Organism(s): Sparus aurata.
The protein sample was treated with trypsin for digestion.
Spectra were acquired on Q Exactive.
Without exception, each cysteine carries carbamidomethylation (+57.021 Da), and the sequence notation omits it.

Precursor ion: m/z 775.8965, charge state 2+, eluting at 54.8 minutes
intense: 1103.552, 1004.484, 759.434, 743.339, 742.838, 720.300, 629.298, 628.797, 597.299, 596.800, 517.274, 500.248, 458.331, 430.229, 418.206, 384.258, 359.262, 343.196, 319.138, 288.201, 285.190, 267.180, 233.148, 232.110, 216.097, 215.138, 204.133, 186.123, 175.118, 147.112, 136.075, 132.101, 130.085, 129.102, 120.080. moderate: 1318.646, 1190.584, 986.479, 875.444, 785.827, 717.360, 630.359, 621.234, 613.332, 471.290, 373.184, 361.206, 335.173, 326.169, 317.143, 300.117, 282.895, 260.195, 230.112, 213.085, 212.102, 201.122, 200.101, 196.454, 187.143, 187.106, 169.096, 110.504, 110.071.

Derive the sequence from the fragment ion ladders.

With a charge of 2+, the precursor at m/z 775.8965 amounts to 1549.778 Da as a neutral molecule.

y ions read from the C-terminal end; the starting point is water plus a proton (19.018):
y1 132.101: +113.083 = L/I
y2 233.148: +101.047 = T
y3 361.206: +128.058 = Q
From the final y ion to the whole peptide (MH+): 1189.58 = a gap of unknown composition

b ions: N-terminus first, starting mass one proton (1.007):
b2 186.123: +185.116 = perhaps G + K (order unknown)
b3 285.190: +99.067 = V
b4 384.258: +99.068 = V
b5 471.290: +87.032 = S
b(n) 875.444: +404.154 = a gap of unknown composition
b(n) 1004.484: +129.040 = E
b(n) 1103.552: +99.068 = V
b(n) 1190.584: +87.032 = S
b(n) 1318.646: +128.062 = Q
The gap from the last b ion to the whole peptide (MH+, less water) is 214.13, which corresponds to perhaps L/I + T (order unknown)

From these steps alone: <gap 185.116>VVS<gap 404.154>EVSQTL. Leu and Ile weigh the same, so both are written L.

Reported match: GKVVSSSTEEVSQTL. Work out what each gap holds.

The gap of 185.116 is GK, calculated 185.116.
The gap of 404.154 is SSTE, calculated 404.154.
The peptide's calculated mass is 1549.784 Da.

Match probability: 99%
Marked peaks: 132.101 y(1) | 233.148 y(2) | 361.206 y(3) | 186.123 b(2) | 285.190 b(3) | 384.258 b(4) | 471.290 b(5) | 875.444 b(9) | 1004.484 b(10) | 1103.552 b(11) | 1190.584 b(12) | 1318.646 b(13) | 215.138 y(2)-H2O | 343.196 y(3)-H2O | 430.229 y(4)-H2O | 169.096 b(2)-NH3 | 267.180 b(3)-H2O | 986.479 b(10)-H2O | 317.143 internal SQT